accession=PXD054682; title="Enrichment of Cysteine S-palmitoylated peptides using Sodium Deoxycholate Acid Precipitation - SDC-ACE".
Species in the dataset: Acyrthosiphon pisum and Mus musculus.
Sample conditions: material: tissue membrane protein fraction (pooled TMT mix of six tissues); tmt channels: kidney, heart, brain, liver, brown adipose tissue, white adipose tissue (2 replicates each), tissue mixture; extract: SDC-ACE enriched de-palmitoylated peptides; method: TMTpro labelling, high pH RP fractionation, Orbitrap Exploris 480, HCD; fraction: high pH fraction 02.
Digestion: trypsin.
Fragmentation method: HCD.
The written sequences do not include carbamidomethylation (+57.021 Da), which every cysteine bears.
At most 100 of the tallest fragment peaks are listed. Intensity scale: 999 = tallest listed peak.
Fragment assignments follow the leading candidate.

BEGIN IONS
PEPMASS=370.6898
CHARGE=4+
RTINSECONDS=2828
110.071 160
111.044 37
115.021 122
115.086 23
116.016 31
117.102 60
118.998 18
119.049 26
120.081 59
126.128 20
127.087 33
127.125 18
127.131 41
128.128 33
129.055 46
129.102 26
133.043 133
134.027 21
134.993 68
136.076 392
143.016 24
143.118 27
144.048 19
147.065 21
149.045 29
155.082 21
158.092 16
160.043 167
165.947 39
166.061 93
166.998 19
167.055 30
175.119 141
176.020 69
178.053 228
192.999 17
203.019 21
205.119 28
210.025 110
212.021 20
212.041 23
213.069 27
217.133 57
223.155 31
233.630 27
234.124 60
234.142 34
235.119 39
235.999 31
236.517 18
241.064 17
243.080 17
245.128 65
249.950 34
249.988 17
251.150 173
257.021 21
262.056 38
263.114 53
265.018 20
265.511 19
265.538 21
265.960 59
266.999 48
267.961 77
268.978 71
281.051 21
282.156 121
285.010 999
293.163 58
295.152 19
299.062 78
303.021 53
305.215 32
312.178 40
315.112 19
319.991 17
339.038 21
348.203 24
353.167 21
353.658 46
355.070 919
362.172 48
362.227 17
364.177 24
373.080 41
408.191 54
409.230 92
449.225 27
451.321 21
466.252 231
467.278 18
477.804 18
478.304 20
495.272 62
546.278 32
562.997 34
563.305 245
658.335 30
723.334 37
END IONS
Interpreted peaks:
| m/z | ion |
|---|---|
| 110.071 | imm. H |
| 120.081 | imm. F |
| 133.043 | imm. C(cam) |
| 136.076 | imm. Y |
| 158.092 | y1-NH3 |
| 175.119 | y1 |
| 205.119 | y3++ |
| 223.155 | a2 |
| 233.630 | y4++ |
| 251.150 | b2 |
| 282.156 | y5++ |
| 295.152 | y2-NH3 |
| 312.178 | y2 |
| 315.112 | CPG internal |
| 348.203 | b3 |
| 353.658 | y6-NH3++ |
| 362.172 | y6++ |
| 408.191 | PFY internal |
| 409.230 | y3 |
| 449.225 | y4-NH3 |
| 466.252 | y4 |
| 467.278 | a4 |
| 495.272 | b4 |
| 546.278 | y5-NH3 |
| 563.305 | y5 |
| 658.335 | b5 |
| 723.334 | y6 |
Interpretation: IHPFYVCPGPHR
Match confidence: 99%
Molecular formula: C69H98N20O15S
Theoretical neutral mass: 1478.7241 Da
Precursor error: +4.0 ppm
Intensity explained: 32%
Cleavages seen: 10 of 11
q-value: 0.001
Taxon: Mus musculus
Observed mass: 1478.730 Da